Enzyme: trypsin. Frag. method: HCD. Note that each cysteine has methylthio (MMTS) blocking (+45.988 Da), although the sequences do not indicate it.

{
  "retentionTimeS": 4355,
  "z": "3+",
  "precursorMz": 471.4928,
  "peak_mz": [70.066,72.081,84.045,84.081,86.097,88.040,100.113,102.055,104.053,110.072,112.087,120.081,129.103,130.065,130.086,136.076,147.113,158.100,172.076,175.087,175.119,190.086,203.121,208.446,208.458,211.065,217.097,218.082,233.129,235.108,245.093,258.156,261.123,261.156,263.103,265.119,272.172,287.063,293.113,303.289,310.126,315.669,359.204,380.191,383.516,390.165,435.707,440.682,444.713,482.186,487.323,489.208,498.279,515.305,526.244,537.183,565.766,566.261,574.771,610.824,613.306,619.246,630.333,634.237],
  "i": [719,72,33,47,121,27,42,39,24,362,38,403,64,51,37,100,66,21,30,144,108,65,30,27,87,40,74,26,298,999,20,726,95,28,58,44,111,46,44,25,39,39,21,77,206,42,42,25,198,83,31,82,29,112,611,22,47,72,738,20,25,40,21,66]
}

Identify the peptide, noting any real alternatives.
HCCPGGFHCSAR
Est. probability: 95%

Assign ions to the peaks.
[(70.066, "immonium P"), (110.072, "immonium H"), (112.087, "immonium R-NH3"), (120.081, "immonium F"), (175.119, "y1"), (287.063, "b2"), (310.126, "y5++"), (440.682, "y8++"), (482.186, "y4"), (489.208, "y9++"), (619.246, "y5")]

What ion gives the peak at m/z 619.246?
The annotation at m/z 619.246 is y5, which stands for the last 5 residues (HCSAR), charge 1+.

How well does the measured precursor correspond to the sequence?
The theoretical m/z is 471.4918, which gives an error of +2.2 ppm.